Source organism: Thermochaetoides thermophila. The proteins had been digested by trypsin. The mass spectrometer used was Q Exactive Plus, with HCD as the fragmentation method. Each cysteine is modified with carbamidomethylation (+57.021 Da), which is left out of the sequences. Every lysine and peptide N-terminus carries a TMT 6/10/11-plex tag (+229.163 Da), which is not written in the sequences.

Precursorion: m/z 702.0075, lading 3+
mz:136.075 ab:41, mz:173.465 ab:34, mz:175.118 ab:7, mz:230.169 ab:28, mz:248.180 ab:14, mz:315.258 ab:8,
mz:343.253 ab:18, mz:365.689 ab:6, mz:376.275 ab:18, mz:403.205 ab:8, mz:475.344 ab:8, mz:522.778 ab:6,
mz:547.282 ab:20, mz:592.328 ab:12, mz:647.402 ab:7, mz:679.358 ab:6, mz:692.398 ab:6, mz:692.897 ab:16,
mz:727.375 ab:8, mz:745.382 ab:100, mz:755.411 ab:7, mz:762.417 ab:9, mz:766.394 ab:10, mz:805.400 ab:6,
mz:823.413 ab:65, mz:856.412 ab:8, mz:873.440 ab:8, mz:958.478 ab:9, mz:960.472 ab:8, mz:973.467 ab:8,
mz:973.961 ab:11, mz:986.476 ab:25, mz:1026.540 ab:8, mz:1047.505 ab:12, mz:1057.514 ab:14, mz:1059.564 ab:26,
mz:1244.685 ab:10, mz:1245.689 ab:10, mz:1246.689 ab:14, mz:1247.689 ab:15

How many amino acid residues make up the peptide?
18 amino acid residues.

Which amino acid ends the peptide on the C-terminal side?
Arginine, R.

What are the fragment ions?
y7 (745.382), b6 (823.413), imm(Y) (136.075), intact tag (230.169), b7 (986.476), y5 (547.282), b8 (1057.514), y10 (1047.505), b3 (592.328), b5 (766.394), a7 (958.478), y7-H2O (727.375), y8 (873.440), y9 (960.472), y1 (175.118), b4 (679.358), b6-H2O (805.400)

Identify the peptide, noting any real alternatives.
YAQSSGYASSQPTPSSTR (very high)
Likely interfering peptide: LPAEDRDK, charge 2, m/z 701.41; its peaks: y1 (376.275), y3 (647.402), b5 (755.411), b7 (1026.540), y7 (1059.564)